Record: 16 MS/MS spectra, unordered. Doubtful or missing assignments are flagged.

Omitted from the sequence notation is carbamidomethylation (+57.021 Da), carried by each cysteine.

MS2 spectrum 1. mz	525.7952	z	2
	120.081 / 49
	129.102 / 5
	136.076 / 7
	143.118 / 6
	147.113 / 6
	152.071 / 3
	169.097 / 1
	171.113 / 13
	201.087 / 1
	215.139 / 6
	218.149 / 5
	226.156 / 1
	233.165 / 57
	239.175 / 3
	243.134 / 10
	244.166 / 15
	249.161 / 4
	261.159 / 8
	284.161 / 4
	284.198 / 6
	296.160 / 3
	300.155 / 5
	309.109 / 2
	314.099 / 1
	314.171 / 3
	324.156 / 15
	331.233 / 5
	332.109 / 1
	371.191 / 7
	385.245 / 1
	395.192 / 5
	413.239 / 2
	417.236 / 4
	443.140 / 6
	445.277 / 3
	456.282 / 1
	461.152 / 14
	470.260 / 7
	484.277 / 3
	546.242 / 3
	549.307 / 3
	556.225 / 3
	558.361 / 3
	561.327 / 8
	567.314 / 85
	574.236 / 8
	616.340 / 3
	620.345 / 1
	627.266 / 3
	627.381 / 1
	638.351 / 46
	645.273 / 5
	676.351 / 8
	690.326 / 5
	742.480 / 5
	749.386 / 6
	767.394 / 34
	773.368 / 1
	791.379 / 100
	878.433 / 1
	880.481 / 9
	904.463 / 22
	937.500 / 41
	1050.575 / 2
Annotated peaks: {"y1": 147.113, "y2": 244.166, "y4": 470.260, "y5": 567.314, "y5++": 284.161, "y6": 638.351, "y7": 767.394, "y8": 880.481, "y9": 937.500, "b2": 171.113, "b3": 284.198, "b4": 413.239, "b5": 484.277, "y1-H2O": 129.102, "y2-H2O": 226.156, "y5-H2O": 549.307, "y6-H2O": 620.345, "y7-H2O": 749.386, "a2": 143.118, "a4": 385.245, "a5": 456.282, "int(AP)": 169.097, "int(EA)": 201.087, "int(LE-CO)": 215.139, "int(LE)": 243.134, "int(LEA-H2O)": 296.160, "int(GLE)": 300.155, "int(LEA)": 314.171, "int(PPE)": 324.156, "int(GLEA)": 371.191, "int(EAPP)": 395.192}
Top candidate: LGLEAPPEPK
How sure: confident
Mass error: +0.1 ppm | Stretches of unproven order: P7-E8

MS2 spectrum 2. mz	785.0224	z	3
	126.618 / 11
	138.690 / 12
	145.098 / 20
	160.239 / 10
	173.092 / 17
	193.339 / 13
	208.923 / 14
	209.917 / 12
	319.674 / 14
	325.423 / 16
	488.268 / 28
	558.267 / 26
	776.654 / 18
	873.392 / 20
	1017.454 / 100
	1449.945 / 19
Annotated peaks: {"y4": 558.267, "y7": 873.392, "y9": 1017.454, "b2": 173.092, "a2": 145.098}
Top candidate: TALPYWFENDVGSNNSGYYR
How sure: possible

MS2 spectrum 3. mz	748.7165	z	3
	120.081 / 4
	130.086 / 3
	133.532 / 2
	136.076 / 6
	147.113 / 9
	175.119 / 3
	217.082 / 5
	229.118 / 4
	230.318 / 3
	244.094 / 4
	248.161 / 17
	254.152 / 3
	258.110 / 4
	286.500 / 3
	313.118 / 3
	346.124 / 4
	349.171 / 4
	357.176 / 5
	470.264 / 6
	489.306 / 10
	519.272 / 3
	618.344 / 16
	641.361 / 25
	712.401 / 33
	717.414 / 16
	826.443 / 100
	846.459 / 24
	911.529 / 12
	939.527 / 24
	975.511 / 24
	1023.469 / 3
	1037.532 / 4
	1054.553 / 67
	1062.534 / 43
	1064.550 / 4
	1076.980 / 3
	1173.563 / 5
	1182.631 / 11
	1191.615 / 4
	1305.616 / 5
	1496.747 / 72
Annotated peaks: {"y1": 147.113, "y2": 248.161, "y4": 489.306, "y5": 618.344, "y6": 717.414, "y7": 846.459, "y8": 975.511, "y9": 1062.534, "y11": 1305.616, "b5": 641.361, "b6": 712.401, "b7": 826.443, "b8": 939.527, "b8++": 470.264, "b9": 1054.553, "y1-NH3": 130.086, "y10-NH3": 1173.563, "b9-NH3": 1037.532, "b9-NH3++": 519.272, "a8": 911.529, "int(SE)": 217.082, "int(LD)": 229.118, "int(DQ)": 244.094, "int(EQ)": 258.110, "int(SEE)": 346.124, "int(LDQ)": 357.176}
Top candidate: IREELANLDQSEEVEQITK
How sure: confident
Mass error: -0.2 ppm | Stretches of unproven order: I1-L5, Q16-I17

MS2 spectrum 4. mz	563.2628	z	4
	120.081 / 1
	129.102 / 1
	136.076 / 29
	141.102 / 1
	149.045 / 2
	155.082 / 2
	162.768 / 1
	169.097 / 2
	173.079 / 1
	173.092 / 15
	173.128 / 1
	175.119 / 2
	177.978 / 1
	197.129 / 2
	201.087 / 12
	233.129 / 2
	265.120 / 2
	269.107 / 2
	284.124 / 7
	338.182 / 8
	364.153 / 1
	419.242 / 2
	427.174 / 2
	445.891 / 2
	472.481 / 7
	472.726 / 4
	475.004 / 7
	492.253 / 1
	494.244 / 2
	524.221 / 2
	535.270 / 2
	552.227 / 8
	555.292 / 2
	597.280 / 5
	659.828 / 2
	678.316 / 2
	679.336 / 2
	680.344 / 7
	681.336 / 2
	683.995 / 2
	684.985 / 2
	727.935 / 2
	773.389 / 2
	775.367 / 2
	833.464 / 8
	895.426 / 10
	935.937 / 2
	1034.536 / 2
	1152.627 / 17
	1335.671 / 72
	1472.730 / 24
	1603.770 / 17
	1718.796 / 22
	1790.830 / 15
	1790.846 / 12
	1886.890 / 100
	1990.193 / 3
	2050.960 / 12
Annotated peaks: {"y1": 175.119, "y2": 338.182, "y6": 833.464, "y8++": 555.292, "y10": 1335.671, "y10+++": 445.891, "y11": 1472.730, "y12": 1603.770, "y13": 1718.796, "y14++": 895.426, "y14+++": 597.280, "y15": 1886.890, "y15++++": 472.481, "y16+++": 683.995, "b2": 201.087, "b3": 364.153, "y10-NH3++": 659.828, "a2": 173.092, "int(PA-CO)": 141.102, "int(PA)": 169.097, "int(MH)": 269.107, "int(PAD)": 284.124, "int(PADMH)": 552.227, "Imm-F": 120.081, "Imm-Y": 136.076}
Top candidate: AEYPADMHPEFELRPEYR
How sure: confident
Mass error: +0.4 ppm | Protein match: RING-type E3 ubiquitin transferase (LOC113499943, A0A7E5W6S6) | Stretches of unproven order: A1-E2, P9-E10, F11-E12, L13-E16

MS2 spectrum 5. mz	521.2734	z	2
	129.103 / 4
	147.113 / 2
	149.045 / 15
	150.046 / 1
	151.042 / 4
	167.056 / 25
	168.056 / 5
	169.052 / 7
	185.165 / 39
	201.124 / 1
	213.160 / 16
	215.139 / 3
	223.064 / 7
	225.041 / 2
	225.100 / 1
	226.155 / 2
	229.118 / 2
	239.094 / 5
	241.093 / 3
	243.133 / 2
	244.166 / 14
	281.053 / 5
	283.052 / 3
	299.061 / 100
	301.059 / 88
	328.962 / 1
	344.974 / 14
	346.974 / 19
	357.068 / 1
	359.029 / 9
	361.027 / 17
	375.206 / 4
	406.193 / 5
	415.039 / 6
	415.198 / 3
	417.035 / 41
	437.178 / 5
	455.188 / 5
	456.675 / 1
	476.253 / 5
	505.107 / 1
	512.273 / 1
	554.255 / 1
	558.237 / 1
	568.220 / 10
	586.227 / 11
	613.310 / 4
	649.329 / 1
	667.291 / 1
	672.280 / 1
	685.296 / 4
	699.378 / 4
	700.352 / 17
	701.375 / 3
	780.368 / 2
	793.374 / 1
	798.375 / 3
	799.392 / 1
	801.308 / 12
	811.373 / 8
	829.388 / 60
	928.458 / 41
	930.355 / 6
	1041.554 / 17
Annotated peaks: {"y1": 147.113, "y2": 244.166, "y3": 375.206, "y4": 476.253, "y5": 613.310, "y6": 700.352, "y7": 829.388, "y7++": 415.198, "y8": 928.458, "b2": 213.160, "b7": 798.375, "y1-H2O": 129.103, "y2-H2O": 226.155, "y7-H2O": 811.373, "y7-H2O++": 406.193, "b6-H2O": 649.329, "b7-H2O": 780.368, "a2": 185.165, "parent-H2O++": 512.273, "int(ESHT)": 455.188}
Top candidate: IVESHTMPK
How sure: confident
Mass error: -0.2 ppm | Stretches of unproven order: none

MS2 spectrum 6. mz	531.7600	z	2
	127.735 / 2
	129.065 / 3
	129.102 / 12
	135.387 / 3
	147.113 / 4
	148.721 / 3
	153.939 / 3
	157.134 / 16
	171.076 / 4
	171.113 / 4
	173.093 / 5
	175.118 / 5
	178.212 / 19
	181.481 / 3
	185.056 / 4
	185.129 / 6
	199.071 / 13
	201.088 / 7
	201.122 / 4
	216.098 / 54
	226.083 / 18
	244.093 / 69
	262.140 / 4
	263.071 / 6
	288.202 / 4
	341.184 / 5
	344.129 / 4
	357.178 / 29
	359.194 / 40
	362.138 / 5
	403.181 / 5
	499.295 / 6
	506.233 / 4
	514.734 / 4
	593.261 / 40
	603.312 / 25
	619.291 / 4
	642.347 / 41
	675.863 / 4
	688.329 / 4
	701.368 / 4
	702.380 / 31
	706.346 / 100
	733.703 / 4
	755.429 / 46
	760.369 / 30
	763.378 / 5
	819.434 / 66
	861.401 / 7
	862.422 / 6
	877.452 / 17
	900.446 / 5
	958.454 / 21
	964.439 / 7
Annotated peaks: {"y1": 147.113, "y2": 262.140, "y3": 359.194, "y4": 506.233, "y5": 593.261, "y6": 706.346, "y7": 819.434, "b2": 244.093, "b3": 357.178, "y1-H2O": 129.102, "y3-H2O": 341.184, "y6-CH4SO": 642.347, "y6-H2O": 688.329, "y7-CH4SO": 755.429, "b2-H2O": 226.083, "a2": 216.098, "int(LS)": 201.122}
Top candidate: NEILSM(+15.99)PDK
How sure: confident
Mass error: -0.8 ppm | Protein match: Uncharacterized protein LOC113499841 isoform X1 (LOC113499841, A0A7E5W6S0) | Stretches of unproven order: N1-E2

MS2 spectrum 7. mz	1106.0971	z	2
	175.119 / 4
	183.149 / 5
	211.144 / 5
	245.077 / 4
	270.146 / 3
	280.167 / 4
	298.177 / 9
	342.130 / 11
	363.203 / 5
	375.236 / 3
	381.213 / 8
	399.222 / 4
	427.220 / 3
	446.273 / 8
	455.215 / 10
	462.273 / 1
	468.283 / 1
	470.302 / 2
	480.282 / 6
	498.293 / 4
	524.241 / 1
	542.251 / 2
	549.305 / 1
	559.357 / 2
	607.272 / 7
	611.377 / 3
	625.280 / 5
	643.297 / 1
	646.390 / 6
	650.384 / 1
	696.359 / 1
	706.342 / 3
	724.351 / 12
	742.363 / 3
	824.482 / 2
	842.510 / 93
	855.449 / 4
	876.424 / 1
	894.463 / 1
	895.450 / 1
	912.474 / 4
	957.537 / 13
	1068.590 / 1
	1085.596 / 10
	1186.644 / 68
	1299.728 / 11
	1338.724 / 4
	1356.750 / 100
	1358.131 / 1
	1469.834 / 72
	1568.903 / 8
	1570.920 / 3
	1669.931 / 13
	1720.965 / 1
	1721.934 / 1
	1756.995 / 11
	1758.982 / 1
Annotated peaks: {"y1": 175.119, "y3": 375.236, "y4": 446.273, "y5": 559.357, "y6": 646.390, "y8": 842.510, "y9": 957.537, "y10": 1085.596, "y11": 1186.644, "y12": 1299.728, "y13": 1356.750, "y14": 1469.834, "y15": 1568.903, "y17": 1756.995, "b2": 245.077, "b3": 342.130, "b4": 455.215, "b5": 542.251, "b6": 643.297, "b7": 742.363, "b8": 855.449, "b9": 912.474, "b5-H2O": 524.241, "b6-H2O": 625.280, "b7-H2O": 724.351, "b9-H2O": 894.463, "a4": 427.220, "int(PL-CO)": 183.149, "int(PL)": 211.144, "int(PLS-H2O)": 280.167, "int(PLS)": 298.177, "int(PLST)": 399.222, "int(PVSIA)": 468.283, "int(PLSTV)": 498.293, "int(PLSTVL)": 611.377}
Top candidate: DEPLSTVLGITQDPVSIASIR
How sure: confident
Mass error: +0.1 ppm | Protein match: Uncharacterized protein LOC113506349 (LOC113506349, A0A7E5WXH1) | Stretches of unproven order: D1-E2, P14-V15, S19-I20

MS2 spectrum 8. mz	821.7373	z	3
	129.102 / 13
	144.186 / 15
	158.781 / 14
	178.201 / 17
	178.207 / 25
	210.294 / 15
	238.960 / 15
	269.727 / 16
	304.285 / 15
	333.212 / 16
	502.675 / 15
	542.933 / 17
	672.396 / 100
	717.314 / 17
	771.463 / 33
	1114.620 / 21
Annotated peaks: {"y3": 333.212, "y6": 672.396, "y7": 771.463, "y10": 1114.620, "b6": 717.314, "y1-H2O": 129.102}
Top candidate: NEESKEETTAETTEIVPEISVK
How sure: possible

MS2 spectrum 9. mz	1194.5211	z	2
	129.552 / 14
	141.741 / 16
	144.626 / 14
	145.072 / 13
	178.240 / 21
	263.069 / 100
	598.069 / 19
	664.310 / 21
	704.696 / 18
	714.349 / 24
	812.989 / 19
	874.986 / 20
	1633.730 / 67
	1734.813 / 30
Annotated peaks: {"y5": 714.349, "y13": 1633.730, "y14": 1734.813, "b2": 263.069}
Top candidate: DM(+15.99)LDYTGNDLEEVYYQTFR
How sure: possible

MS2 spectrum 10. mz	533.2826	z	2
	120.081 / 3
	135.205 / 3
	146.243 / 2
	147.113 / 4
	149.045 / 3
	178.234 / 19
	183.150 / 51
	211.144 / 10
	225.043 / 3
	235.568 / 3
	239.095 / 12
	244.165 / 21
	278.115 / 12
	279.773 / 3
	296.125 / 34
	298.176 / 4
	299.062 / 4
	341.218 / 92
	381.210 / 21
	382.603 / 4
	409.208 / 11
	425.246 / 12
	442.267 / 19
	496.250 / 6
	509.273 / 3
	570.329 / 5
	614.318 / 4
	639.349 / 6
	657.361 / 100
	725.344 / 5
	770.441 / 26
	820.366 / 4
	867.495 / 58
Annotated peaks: {"y1": 147.113, "y2": 244.165, "y3": 341.218, "y4": 442.267, "y5": 570.329, "y6": 657.361, "y7": 770.441, "y8": 867.495, "b3": 296.125, "b4": 409.208, "b5": 496.250, "b7": 725.344, "y4-NH3": 425.246, "y6-H2O": 639.349, "b3-H2O": 278.115, "int(PI-CO)": 183.150, "int(PI)": 211.144, "int(SPI)": 298.176}
Top candidate: (-17.03)-QSPISQTPPK
How sure: confident
Mass error: +0.4 ppm | Stretches of unproven order: Q1-S2

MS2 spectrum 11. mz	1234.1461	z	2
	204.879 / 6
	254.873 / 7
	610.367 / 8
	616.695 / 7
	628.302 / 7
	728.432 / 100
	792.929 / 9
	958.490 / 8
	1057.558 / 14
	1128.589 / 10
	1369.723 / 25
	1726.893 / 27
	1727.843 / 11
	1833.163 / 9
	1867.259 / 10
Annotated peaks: {"y6": 728.432, "y8": 958.490, "y9": 1057.558, "y10": 1128.589, "y12": 1369.723, "y15": 1726.893, "b5": 628.302}
Top candidate: VDIWNITQQLQAVDDPTLLER
How sure: probable
Mass error: +0.9 ppm | Protein match: Glutamate-rich WD repeat-containing protein 1 (LOC113496862, A0A7E5VUM2) | Stretches of unproven order: V1-N5, T7-Q9, L10-Q11, P16-R21

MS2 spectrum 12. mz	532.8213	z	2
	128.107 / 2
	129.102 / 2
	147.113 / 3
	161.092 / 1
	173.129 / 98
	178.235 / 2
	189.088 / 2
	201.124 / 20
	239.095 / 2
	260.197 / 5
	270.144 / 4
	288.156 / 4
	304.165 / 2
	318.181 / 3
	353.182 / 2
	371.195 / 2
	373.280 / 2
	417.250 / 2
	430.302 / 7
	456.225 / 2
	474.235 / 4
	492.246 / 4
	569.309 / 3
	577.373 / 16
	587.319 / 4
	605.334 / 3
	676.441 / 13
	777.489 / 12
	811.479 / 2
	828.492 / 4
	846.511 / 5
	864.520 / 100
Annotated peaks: {"y1": 147.113, "y2": 260.197, "y3": 373.280, "y4": 430.302, "y5": 577.373, "y6": 676.441, "y7": 777.489, "y8": 864.520, "b2": 201.124, "b3": 288.156, "y1-H2O": 129.102, "y8-H2O": 846.511, "b3-H2O": 270.144, "b4-H2O": 371.195, "a2": 173.129, "int(ST-CO)": 161.092, "int(ST)": 189.088, "int(VFG)": 304.165, "int(FGI)": 318.181, "int(VFGI)": 417.250}
Top candidate: SISTVFGILK
How sure: confident
Mass error: +0.3 ppm | Protein match: Zinc finger CCHC domain-containing protein 4 (LOC113501785, A0A7E5WEI0) | Stretches of unproven order: S1-I2

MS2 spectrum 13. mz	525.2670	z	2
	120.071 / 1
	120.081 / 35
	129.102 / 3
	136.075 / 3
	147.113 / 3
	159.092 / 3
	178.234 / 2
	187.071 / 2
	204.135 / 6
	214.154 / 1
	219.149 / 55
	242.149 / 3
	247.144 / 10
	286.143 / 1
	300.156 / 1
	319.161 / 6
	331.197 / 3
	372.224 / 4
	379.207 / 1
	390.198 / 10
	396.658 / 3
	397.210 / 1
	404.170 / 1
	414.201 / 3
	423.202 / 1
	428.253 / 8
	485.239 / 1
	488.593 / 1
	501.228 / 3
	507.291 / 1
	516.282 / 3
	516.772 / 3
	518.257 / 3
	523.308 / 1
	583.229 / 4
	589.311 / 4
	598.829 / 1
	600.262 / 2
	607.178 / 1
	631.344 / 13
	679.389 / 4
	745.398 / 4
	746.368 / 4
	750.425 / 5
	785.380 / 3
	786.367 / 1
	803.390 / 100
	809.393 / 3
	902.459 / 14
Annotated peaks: {"y1": 147.113, "y2": 204.135, "y3": 319.161, "y4": 390.198, "y5": 518.257, "y6": 631.344, "y7": 746.368, "y8": 803.390, "y9": 902.459, "b2": 247.144, "y1-H2O": 129.102, "y5-NH3": 501.228, "y8-H2O": 785.380, "y8-NH3": 786.367, "a2": 219.149, "int(AD)": 187.071, "int(LQ-CO)": 214.154, "int(LQ)": 242.149, "int(GDLQ)": 414.201, "Imm-F": 120.081}
Top candidate: FVGDLQADGK
How sure: confident
Mass error: +0.5 ppm | Protein match: MPN domain-containing protein CG4751 (LOC113493501, A0A7E5VG80) | Stretches of unproven order: none

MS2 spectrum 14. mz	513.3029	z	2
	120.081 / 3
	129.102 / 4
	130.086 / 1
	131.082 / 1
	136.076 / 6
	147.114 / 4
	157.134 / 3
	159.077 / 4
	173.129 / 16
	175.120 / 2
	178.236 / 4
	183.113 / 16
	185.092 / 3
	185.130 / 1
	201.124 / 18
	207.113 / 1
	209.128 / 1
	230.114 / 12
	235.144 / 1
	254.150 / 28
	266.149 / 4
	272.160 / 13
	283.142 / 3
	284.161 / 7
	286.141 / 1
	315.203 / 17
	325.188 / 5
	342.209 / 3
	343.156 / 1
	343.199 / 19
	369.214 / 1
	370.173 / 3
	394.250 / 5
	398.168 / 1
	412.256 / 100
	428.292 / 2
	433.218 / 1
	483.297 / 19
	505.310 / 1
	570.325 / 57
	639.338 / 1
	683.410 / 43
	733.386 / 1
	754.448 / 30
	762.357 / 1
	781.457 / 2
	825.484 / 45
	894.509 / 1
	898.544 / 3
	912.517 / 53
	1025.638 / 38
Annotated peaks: {"y1": 147.114, "y3": 315.203, "y4": 412.256, "y5": 483.297, "y6": 570.325, "y7": 683.410, "y7++": 342.209, "y8": 754.448, "y9": 825.484, "y10": 912.517, "b2": 201.124, "b3": 272.160, "b4": 343.199, "y1-H2O": 129.102, "y1-NH3": 130.086, "y8-NH3++": 369.214, "y10-H2O": 894.509, "b2-H2O": 183.113, "b3-H2O": 254.150, "b4-H2O": 325.188, "a2": 173.129, "int(SA-CO)": 131.082, "int(AI-CO)": 157.134, "int(SA)": 159.077, "int(AI)": 185.130, "int(SAA)": 230.114, "int(APP)": 266.149}
Top candidate: ISAAISAPPAK
How sure: confident
Mass error: -0.4 ppm | Stretches of unproven order: P9-A10

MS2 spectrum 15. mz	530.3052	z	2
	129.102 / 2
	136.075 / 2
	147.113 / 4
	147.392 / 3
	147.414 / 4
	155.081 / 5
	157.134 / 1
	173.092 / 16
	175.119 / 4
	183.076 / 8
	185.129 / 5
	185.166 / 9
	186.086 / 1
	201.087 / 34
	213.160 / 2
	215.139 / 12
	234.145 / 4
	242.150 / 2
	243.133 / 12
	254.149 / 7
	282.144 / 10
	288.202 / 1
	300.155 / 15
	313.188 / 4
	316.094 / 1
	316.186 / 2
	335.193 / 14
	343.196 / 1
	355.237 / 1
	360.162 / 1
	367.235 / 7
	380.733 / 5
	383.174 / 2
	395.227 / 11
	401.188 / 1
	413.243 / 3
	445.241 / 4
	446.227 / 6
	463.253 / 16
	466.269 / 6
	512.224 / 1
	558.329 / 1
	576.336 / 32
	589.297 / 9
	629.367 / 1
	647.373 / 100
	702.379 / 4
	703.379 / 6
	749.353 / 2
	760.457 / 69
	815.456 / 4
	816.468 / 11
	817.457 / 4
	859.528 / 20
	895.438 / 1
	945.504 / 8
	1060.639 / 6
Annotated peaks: {"y1": 147.113, "y2": 234.145, "y3": 335.193, "y4": 463.253, "y5": 576.336, "y6": 647.373, "y7": 760.457, "y7++": 380.733, "y8": 859.528, "b2": 201.087, "b3": 300.155, "b4": 413.243, "y1-H2O": 129.102, "y4-H2O": 445.241, "y4-NH3": 446.227, "y5-H2O": 558.329, "y6-H2O": 629.367, "b2-H2O": 183.076, "b3-H2O": 282.144, "b4-H2O": 395.227, "b5-H2O": 466.269, "a2": 173.092, "int(IA-CO)": 157.134, "int(IA)": 185.129, "int(VI-CO)": 185.166, "int(VI)": 213.160, "int(IQ)": 242.150, "int(AIQ)": 313.188, "int(IQT)": 343.196, "int(AVIA)": 355.237}
Top candidate: EAVIAIQTSK
How sure: confident
Mass error: -1.3 ppm | Stretches of unproven order: E1-A2

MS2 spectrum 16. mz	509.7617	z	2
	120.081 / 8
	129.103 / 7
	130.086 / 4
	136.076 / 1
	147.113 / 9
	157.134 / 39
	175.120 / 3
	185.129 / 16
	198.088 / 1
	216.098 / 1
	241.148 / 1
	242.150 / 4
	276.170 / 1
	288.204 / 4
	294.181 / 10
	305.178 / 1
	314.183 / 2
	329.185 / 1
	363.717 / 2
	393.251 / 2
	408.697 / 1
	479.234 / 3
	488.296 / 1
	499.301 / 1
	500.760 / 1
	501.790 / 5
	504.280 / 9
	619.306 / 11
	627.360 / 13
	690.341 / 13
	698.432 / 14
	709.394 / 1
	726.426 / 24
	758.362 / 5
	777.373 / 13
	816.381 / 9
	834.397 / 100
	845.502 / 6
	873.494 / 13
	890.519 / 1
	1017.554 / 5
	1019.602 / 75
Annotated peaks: {"y1": 175.120, "y2": 288.204, "y4": 504.280, "y5": 619.306, "y6": 690.341, "y7": 777.373, "y8": 834.397, "b2": 185.129, "b3": 242.150, "b4": 329.185, "y8-H2O": 816.381, "y8-H2O++": 408.697, "a2": 157.134, "parent-H2O++": 500.760, "int(GSA-H2O)": 198.088, "int(GSA)": 216.098}
Top candidate: ALGSADSELR
How sure: confident
Mass error: -0.2 ppm | Stretches of unproven order: A1-L2, S7-E8

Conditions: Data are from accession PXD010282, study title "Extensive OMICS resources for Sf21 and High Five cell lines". The study covers Spodoptera frugiperda and Trichoplusia ni. Digestion of the proteins employed trypsin. Charge deconvolution was applied to those fragments whose charge was readable.